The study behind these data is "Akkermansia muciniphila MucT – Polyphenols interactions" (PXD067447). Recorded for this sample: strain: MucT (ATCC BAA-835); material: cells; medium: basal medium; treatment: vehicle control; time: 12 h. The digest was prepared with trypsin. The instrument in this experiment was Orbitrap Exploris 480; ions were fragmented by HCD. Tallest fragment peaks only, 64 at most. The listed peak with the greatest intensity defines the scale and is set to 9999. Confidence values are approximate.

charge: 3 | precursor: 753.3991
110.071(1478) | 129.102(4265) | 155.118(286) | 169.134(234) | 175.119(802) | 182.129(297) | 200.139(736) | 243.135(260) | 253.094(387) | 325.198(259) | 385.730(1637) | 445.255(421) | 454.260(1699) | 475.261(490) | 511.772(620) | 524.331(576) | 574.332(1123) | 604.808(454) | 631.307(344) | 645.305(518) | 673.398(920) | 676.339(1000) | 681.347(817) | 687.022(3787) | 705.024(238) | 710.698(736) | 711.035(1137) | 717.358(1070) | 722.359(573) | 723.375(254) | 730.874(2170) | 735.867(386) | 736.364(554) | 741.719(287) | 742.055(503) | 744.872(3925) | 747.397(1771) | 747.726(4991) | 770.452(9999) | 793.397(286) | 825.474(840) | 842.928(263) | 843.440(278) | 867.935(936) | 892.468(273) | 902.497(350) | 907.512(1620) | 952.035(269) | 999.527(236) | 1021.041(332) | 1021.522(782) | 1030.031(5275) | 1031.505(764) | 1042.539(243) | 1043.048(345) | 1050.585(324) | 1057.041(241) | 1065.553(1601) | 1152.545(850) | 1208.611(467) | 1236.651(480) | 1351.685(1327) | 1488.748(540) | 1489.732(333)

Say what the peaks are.
175.119 y1
475.261 y4
574.332 y5
673.398 y6
770.452 y7
385.730 y7++
907.512 y8
454.260 y8++
511.772 y9++
1208.611 y11
604.808 y11++
717.358 y13++
867.935 y16++
1030.031 y19++
687.022 y19+++
1065.553 y20++
710.698 y20+++
200.139 b2
524.331 b5
825.474 b8
1050.585 b10
1236.651 b12
1351.685 b13
676.339 b13++
1488.748 b14
744.872 b14++
793.397 b15++
842.928 b16++
892.468 b17++
1042.539 b20++
445.255 y8-H2O++
1021.522 y19-NH3++
1057.041 y20-NH3++
182.129 b2-H2O
735.867 b14-H2O++
736.364 b14-NH3++
747.397 parent-H2O+++
747.726 parent-NH3+++
253.094 int. DH
325.198 int. PAR
110.071 imm H
711.035 y20+++ iso1
1043.048 b20++ iso1

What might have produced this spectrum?
1) KAPARPGFPQGEDHPVVNVSR 99%